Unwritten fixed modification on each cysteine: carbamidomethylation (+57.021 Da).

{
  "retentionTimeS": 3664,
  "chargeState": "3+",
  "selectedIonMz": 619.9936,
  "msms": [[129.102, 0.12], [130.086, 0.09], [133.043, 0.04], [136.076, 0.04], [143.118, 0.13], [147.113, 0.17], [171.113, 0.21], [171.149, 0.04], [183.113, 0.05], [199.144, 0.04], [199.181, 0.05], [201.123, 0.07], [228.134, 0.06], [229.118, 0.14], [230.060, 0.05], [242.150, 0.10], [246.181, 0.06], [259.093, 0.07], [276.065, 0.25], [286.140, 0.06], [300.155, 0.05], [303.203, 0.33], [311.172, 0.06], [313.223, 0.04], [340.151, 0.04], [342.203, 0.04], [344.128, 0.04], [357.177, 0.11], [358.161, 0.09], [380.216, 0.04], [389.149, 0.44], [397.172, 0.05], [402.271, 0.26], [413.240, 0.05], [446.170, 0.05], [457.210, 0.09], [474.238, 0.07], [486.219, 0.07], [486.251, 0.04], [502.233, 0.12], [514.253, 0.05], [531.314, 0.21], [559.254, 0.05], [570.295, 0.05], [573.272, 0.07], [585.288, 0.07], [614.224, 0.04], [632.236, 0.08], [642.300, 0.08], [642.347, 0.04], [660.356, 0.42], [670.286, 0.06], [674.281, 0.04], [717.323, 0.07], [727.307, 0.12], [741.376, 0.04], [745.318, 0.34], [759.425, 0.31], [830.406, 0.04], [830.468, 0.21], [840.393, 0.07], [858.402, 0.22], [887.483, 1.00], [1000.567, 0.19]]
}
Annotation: {"147.11": "y1 +K", "246.18": "y2 +V", "303.20": "y3 +G", "402.27": "y4 +V", "531.31": "y5 +E", "660.36": "y6 +E", "759.43": "y7 +V", "380.22": "y7^2", "830.47": "y8 +A", "887.48": "y9 +G", "1000.57": "y10 +I", "276.07": "b2 +CD", "389.15": "b3 +L", "502.23": "b4 +I", "573.27": "b5 +A", "745.32": "b7 +DG", "858.40": "b8 +I", "129.10": "y1-H2O", "130.09": "y1-NH3", "642.35": "y6-H2O", "670.29": "b6-H2O", "727.31": "b7-H2O", "840.39": "b8-H2O", "133.04": "a1", "474.24": "a4", "717.32": "a7", "830.41": "a8", "143.12": "internal GI-CO", "171.11": "internal GI", "201.12": "internal DL-CO", "228.13": "internal GAV", "229.12": "internal DL", "242.15": "internal IGA", "259.09": "internal EE", "286.14": "internal DGI", "300.16": "internal IAD", "340.15": "internal VEE-H2O", "342.20": "internal DLI", "357.18": "internal IADG", "358.16": "internal VEE", "413.24": "internal DLIA"}
Sequences that fit: {"CDLIADGIIGAVEEVGVK": "very high, 99%"}
Theoretical neutral mass: 1856.9554 Da
Precursor mass error: +1.9 ppm
Species: Aliivibrio salmonicida
Measured neutral mass: 1856.959 Da
Residues whose order the peaks leave open: C1-D2, D6-G7

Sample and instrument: The sample was taken from Aliivibrio salmonicida LFI1238. The sample: strain: LFI1238; medium: minimal medium with 1% beta-chitin as sole carbon source; time: mid-exponential phase. Digestion protease: trypsin. Spectra from Q Exactive, fragmentation method HCD.